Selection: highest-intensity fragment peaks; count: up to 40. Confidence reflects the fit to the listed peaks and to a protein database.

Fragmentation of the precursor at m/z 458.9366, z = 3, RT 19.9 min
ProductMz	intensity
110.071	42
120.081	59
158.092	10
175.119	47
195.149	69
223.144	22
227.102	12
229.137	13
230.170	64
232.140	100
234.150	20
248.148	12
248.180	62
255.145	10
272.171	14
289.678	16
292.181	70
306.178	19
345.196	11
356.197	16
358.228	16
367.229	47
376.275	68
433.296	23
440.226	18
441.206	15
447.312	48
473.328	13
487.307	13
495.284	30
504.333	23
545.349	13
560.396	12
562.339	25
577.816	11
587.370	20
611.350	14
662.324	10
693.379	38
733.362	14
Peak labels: imm(H) 110.071, imm(F) 120.081, cleaved tag 230.170, b3^2 306.178, b1 367.229, y1 376.275, y2-17 487.307, y2 504.333, y3-64 587.370, b3 611.350
Plausible peptides:
1. (+229.16)-HPFIM(+15.99)QK(+229.16) - 0.98
Modified residues: a TMT 6/10/11-plex tag on the N-terminus, oxidation on M5 and a TMT 6/10/11-plex tag on K7 | Formula: C58[13C]8H105N13[15N]2O14S | Theoretical neutral mass: 1373.7895 Da | Precursor error: -1.1 ppm | Explained intensity: 32% | Bond coverage: 4 of 6 | From protein: Formate dehydrogenase-N subunit alpha (fdnG, A0ABX6NIA5) | Residues: 812-818 | Species: Oceanidesulfovibrio marinus | Precursor neutral mass: 1373.788 Da | Stretches of unproven order: P2-F3, I4-M5

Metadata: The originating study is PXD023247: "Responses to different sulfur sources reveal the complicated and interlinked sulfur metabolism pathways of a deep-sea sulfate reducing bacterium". This one is from Oceanidesulfovibrio marinus. Recorded for this sample: run type: fraction series; strain: CS1; material: cells. Digestion of the proteins employed trypsin. Fragmentation by HCD; spectra measured on Q Exactive Plus.